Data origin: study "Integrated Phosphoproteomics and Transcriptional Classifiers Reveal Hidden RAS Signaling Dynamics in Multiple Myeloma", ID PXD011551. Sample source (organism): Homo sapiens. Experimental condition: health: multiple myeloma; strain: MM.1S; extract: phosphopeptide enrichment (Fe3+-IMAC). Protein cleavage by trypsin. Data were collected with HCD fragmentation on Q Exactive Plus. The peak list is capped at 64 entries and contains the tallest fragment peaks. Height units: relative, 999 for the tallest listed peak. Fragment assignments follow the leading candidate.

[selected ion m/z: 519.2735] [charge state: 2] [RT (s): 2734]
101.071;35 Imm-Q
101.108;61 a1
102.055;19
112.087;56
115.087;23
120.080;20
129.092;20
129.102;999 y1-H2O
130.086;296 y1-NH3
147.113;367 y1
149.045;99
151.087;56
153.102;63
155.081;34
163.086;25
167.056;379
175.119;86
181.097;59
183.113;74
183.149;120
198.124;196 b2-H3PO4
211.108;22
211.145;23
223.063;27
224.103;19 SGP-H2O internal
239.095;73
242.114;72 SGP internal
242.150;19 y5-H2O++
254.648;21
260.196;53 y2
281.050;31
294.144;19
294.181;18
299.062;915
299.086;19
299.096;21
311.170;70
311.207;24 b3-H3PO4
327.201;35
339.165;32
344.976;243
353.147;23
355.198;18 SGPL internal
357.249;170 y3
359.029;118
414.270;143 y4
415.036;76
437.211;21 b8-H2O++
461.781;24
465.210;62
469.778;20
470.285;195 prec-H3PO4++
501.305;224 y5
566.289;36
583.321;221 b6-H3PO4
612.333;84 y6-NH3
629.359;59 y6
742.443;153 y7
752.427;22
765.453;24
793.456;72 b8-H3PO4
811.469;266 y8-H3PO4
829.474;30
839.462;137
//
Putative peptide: KS(ph)IQSGPLK
Confidence: 99%
Error: +0.6 ppm
Intensity explained: 54%
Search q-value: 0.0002
Residues whose order the peaks leave open: K1-S2